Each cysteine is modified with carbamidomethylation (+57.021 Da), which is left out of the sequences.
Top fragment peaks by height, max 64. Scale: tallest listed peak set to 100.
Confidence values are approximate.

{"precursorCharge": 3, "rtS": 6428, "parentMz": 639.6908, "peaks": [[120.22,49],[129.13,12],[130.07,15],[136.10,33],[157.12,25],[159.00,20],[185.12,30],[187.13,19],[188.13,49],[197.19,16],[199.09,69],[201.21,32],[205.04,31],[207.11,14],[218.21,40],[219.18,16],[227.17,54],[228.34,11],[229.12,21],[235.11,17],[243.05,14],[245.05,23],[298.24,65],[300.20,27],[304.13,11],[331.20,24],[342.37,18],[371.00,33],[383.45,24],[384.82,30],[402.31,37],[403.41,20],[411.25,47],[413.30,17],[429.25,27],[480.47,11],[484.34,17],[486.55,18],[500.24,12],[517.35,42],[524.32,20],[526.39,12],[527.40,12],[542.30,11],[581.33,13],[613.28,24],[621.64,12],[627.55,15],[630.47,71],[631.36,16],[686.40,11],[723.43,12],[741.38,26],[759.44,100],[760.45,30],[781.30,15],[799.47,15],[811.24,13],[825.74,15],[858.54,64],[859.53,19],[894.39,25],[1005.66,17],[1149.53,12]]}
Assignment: ILALLDEGSFVELDALAK [99%]
Formula: C88H145N19O28
Calculated mass: 1916.0506 Da
Bonds covered: 13 of 17
Source protein: Propionyl-CoA carboxylase beta chain (MSMEG_1813, A0QTE7)
Location: 56-73
Protein's organism: Mycolicibacterium smegmatis
Precursor neutral mass: 1916.051 Da
Residues the ladder does not order: D6-E7, G8-S9, A17-K18
Fragment annotation: 120.22 (immonium F); 129.13 (y1-H2O); 199.09 (a2); 218.21 (y2); 227.17 (b2); 298.24 (b3); 331.20 (y3); 402.31 (y4); 411.25 (b4); 517.35 (y5); 524.32 (b5); 630.47 (y6); 631.36 (y6 isotope); 759.44 (y7); 760.45 (y7 isotope); 858.54 (y8); 859.53 (y8 isotope); 1005.66 (y9); 1149.53 (y11)

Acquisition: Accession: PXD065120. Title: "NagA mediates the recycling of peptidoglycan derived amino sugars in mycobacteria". Organism: Mycolicibacterium smegmatis. Sample conditions: material: whole cells; medium: Middlebrook 7H9; time: mid-exponential phase (OD600 0.8); genotype: wild type. The sample was digested using trypsin. Tandem mass spectra were obtained on Orbitrap Fusion. Low-resolution MS/MS; allow 0.5 m/z on fragment masses.